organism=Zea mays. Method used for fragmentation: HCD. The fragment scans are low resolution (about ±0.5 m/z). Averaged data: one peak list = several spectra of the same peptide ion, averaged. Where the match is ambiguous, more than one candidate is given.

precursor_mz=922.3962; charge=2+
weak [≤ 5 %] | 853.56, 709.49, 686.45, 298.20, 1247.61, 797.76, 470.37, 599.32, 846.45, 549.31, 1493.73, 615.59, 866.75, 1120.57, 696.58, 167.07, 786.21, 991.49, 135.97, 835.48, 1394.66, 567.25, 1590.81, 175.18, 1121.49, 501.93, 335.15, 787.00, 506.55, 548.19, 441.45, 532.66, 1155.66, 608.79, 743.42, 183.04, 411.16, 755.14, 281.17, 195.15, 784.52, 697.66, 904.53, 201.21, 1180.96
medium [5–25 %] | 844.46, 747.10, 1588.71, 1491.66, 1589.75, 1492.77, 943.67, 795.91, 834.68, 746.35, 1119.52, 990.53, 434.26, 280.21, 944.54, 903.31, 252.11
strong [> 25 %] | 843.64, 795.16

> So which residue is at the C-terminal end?
R (arginine).

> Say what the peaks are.
175.18 [y(1)], 434.26 [y(3)], 549.31 [y(4)], 746.35 [y(12)++], 795.16 [y(13)++], 834.68 [y(14)-H2O++], 843.64 [y(14)++], 846.45 [y(6)], 903.31 [y(7)], 990.53 [y(8)], 991.49 [y(8) M+1], 1119.52 [y(9)], 1120.57 [y(9) M+1], 1247.61 [y(10)], 1394.66 [y(11)], 1491.66 [y(12)], 1492.77 [y(12) M+1], 1588.71 [y(13)], 1589.75 [y(13) M+1]

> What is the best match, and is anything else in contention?
GTPPPFQESGHC[+57.0215]DVC[+57.0215]R (prob. 99%)